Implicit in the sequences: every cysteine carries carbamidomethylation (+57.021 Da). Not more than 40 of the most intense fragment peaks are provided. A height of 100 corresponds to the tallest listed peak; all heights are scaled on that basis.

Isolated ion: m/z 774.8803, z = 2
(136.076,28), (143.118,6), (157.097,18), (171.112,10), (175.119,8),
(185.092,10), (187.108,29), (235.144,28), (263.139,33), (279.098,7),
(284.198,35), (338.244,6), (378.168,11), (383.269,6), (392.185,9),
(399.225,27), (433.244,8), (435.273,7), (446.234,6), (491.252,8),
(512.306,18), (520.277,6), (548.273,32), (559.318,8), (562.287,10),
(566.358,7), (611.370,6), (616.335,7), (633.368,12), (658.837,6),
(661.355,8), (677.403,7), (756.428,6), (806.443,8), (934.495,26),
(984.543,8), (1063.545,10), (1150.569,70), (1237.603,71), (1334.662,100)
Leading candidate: DVPSSEQEELFIR, confident
Elemental formula: C67H105N17O25; Monoisotopic mass: 1547.7468 Da; Matched intensity: 50%; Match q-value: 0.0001; Observed mass: 1547.746 Da; Stretches of unproven order: D1-V2, E9-L10, F11-I12
Fragment assignments:
int PS-CO 157.097
y1 175.119
int PS 185.092
a2 187.108
y3 435.273
y5 677.403
y6 806.443
y7 934.495
y8 1063.545
y9 1150.569
y10 1237.603
y11 1334.662

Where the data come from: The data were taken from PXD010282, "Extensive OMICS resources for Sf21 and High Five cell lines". Organisms in this study: Spodoptera frugiperda and Trichoplusia ni. The sample: strain: High Five; material: cells; extract: tryptic peptides, high pH reversed-phase prefractionated; method: MaxQuant Andromeda peak list, HCD FTMS. Proteins were subjected to digestion with trypsin. Where isotope peaks gave a fragment's charge, it was converted to its singly charged m/z.